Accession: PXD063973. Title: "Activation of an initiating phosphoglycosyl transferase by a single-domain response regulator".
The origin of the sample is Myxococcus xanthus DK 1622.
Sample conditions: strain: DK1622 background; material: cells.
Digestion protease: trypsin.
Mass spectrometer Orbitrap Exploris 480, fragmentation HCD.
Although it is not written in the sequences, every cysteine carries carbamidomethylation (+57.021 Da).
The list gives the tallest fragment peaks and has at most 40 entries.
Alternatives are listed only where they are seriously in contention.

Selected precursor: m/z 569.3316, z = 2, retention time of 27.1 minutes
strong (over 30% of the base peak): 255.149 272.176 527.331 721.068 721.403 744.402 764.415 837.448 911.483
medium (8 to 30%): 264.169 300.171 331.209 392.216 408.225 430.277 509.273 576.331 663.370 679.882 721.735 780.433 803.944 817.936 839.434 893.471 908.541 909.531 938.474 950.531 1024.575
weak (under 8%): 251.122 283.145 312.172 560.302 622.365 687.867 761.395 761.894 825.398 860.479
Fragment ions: 392.216 y4, 576.331 y6, 663.370 y7, 764.415 y8, 911.483 y9, 1024.575 y10, 893.471 y9-H2O
Shortlist:
1. ILFTSALTGSK (prob. 99%)
Mods: none | Elemental formula: C52H88N12O16 | Theoretical neutral mass: 1136.6441 Da | Precursor error: +4.0 ppm | Backbone bonds with an ion: 6 of 10 | From protein: GTPase Der (der, Q1D5X5) | Protein's organism: Myxococcus xanthus | Specificity: one end was not made by the enzyme | Order not fixed by the main ion series: A6-L7, T8-K11